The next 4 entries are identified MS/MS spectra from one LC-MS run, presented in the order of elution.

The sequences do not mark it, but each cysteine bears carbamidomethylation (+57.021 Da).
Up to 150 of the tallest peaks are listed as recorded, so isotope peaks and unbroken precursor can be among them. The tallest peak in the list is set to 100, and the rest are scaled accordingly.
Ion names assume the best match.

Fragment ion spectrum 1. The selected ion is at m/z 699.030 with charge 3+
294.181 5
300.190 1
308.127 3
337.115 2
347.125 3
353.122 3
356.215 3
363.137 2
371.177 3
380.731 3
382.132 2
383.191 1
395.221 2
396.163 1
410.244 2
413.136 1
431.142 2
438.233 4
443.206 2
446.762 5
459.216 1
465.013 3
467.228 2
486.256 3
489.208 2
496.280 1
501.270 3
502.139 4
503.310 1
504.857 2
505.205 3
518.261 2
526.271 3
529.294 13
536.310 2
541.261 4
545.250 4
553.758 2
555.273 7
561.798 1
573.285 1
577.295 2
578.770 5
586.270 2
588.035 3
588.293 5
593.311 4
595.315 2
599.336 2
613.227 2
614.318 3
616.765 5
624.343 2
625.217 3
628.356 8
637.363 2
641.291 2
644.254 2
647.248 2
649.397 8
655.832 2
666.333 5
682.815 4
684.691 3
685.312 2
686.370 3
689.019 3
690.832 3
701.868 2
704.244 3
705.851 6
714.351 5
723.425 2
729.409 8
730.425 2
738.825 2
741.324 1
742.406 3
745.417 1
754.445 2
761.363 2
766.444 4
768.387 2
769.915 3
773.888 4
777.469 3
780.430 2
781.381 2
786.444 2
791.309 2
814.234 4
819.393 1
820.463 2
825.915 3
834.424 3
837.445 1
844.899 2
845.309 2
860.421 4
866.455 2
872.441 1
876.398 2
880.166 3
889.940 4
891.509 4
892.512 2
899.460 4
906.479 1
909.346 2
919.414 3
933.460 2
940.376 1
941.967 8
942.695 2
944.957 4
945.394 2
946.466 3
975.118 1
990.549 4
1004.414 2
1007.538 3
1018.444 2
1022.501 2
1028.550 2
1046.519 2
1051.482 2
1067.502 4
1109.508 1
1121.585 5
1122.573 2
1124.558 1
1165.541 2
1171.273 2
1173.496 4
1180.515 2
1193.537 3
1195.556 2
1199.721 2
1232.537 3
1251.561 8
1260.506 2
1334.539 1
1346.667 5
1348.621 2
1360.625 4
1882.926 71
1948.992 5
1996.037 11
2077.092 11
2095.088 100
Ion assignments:
mz,ion
294.181,y2
300.190,b3
356.215,internal-IEI
380.731,y6-NH3++
446.762,y7++
486.256,internal-EEKV
536.310,y4
561.798,y9++
649.397,y5
655.832,y11++
686.370,b6
844.899,b15++
889.940,y15-NH3++
933.460,y16-NH3++
941.967,y16++
1007.538,y8
1122.573,y9
1882.926,y16
1948.992,b17
1996.037,y17
2095.088,p
Rank 1: VLSEEKVSTDDDKIEIFK - confident, 99%
Matched intensity: 40% | Stretches of unproven order: E4-K6, S8-T9, D12-K13

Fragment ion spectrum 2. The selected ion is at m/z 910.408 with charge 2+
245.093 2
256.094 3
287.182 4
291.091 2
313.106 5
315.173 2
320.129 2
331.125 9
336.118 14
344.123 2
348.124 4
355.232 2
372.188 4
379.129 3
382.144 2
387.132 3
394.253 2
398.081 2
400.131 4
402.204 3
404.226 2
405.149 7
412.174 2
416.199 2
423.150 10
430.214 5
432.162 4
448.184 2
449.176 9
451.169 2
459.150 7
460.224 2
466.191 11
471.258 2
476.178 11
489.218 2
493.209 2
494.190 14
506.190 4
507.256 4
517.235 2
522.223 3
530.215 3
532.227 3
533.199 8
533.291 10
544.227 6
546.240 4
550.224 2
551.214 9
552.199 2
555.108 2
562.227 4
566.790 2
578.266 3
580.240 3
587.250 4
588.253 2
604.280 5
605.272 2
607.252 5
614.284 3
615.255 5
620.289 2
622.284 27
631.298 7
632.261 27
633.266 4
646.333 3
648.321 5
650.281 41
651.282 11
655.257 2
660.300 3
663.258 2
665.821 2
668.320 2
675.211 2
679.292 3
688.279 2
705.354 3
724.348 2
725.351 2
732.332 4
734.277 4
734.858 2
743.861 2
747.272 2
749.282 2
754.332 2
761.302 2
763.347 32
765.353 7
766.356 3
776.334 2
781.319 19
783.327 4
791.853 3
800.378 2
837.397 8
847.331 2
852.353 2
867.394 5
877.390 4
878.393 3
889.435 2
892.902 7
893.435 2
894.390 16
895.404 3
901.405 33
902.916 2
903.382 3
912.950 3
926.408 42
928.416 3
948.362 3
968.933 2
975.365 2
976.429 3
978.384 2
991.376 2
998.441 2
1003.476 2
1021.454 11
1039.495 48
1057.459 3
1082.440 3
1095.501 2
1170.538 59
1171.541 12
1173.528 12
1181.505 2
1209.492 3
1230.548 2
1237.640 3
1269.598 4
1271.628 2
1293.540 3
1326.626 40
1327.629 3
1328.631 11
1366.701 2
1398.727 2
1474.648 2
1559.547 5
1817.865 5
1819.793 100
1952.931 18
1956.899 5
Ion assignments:
mz,ion
331.125,internal-DSAG
336.118,b3
423.150,b4
466.191,a5
476.178,b5-H2O
494.190,b5
533.199,b6-H2O
533.291,y5
551.214,b6
622.284,a7
631.298,y6-NH3
632.261,b7-H2O
633.266,b7-H2O 13C
648.321,y6
650.281,b7
651.282,b7 13C
763.347,y7
781.319,b8
791.853,y15-NH3++
800.378,y15++
894.390,b9
901.405,p-H2O++
926.408,y8
1039.495,y9
1057.459,b10
1170.538,y10
1171.541,y10 13C
1269.598,y11
1326.626,y12
1327.629,y12 13C
Rank 1: GYDSAGVMLYDDESGIK - confident, 99%
Matched intensity: 52% | Stretches of unproven order: G1-Y2, E13-K17

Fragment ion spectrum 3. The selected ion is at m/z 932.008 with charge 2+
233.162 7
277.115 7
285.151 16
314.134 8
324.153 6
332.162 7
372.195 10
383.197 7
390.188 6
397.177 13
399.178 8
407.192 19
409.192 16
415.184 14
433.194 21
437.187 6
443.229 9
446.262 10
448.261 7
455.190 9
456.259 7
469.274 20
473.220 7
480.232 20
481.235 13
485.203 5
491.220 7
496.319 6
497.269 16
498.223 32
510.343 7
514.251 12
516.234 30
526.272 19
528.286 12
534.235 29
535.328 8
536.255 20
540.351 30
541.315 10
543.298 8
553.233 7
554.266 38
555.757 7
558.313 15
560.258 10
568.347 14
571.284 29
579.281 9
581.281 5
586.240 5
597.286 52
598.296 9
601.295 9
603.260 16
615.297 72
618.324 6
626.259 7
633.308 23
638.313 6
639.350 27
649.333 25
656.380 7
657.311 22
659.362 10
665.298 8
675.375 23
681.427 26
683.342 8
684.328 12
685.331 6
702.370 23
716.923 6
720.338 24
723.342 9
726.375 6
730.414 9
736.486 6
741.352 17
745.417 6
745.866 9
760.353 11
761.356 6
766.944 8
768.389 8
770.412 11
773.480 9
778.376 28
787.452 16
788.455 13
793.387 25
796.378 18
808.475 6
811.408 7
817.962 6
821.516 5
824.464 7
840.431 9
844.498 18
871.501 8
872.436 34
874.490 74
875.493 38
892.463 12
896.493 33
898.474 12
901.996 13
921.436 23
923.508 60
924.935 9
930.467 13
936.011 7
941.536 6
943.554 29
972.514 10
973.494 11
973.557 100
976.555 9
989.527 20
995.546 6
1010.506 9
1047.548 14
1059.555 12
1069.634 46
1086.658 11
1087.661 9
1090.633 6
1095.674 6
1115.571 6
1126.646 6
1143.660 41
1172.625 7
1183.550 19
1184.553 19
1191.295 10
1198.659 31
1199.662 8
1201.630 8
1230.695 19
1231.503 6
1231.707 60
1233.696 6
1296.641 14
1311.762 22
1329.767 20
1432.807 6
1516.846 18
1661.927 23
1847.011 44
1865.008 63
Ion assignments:
mz,ion
314.134,b3-H2O
415.184,b4-H2O
433.194,b4
446.262,y4
516.234,b5-H2O
534.235,b5
615.297,b6-H2O
633.308,b6
656.380,y13-H2O++
720.338,b7
787.452,y7
788.455,y7 13C
872.436,b9-H2O
874.490,y8
875.493,y8 13C
973.557,y9
989.527,b10
1086.658,y10
1087.661,y10 13C
1126.646,y11-NH3
1143.660,y11
1230.695,y12
1311.762,y13-H2O
1329.767,y13
Rank 1: TTETTVSGLVSIDIEGIK - confident, 99%
Matched intensity: 27% | Stretches of unproven order: T1-T4, I12-I14, E15-K18
Probably mixed in: LAGGVAVLYVGAASEVEMK, 2+, precursor 932.50. Ions: b6 469.274, b7 568.347, b8 681.427, b9 844.498, y9 921.436

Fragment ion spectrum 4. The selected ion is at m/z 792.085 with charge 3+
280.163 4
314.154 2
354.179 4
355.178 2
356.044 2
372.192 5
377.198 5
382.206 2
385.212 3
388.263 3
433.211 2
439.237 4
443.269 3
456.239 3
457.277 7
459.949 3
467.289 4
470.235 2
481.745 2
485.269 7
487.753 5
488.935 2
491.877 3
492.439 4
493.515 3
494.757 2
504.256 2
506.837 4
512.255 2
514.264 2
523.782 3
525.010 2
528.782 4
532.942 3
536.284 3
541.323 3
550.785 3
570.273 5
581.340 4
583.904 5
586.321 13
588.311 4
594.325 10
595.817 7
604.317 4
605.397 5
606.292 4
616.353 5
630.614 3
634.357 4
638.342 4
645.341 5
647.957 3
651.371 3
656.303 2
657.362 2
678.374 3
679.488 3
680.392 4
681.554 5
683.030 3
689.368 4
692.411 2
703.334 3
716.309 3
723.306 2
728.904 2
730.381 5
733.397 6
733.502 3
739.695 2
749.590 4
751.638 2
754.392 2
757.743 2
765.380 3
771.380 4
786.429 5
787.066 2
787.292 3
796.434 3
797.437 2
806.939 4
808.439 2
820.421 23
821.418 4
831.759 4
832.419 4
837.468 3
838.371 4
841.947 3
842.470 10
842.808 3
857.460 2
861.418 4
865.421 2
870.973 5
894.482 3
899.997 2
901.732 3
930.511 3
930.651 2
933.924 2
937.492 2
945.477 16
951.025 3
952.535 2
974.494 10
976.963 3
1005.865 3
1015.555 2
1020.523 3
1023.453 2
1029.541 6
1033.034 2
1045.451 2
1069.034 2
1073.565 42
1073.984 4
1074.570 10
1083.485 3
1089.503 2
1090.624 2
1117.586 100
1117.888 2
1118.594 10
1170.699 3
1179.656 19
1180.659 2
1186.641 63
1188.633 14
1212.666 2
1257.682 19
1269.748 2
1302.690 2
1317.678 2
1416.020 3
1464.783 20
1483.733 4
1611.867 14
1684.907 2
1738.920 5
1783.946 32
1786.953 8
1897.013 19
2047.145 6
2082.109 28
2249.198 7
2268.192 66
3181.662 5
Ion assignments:
mz,ion
385.212,internal-PSLS
487.753,b8++
504.256,b4
528.782,b9-NH3++
550.785,y10-NH3++
586.321,y5
651.371,y12++
733.397,y6
786.429,p-NH3+++
820.421,y7
821.418,y7 13C
861.418,b7
974.494,b8
1020.523,y9
1073.565,b9
1074.570,b9 13C
1117.586,y10
1118.594,y10 13C
1186.641,b10
1188.633,y11
1257.682,b11
Rank 1: DLQFDKNIVIAPSLSFLPNDK - probable, 90%
Matched intensity: 36% | Stretches of unproven order: D1-F4, D5-N7, S13-L14, L17-K21

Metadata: Material from Flavobacterium johnsoniae was analysed. Proteins were digested with trypsin. The measurements were made on timsTOF Pro.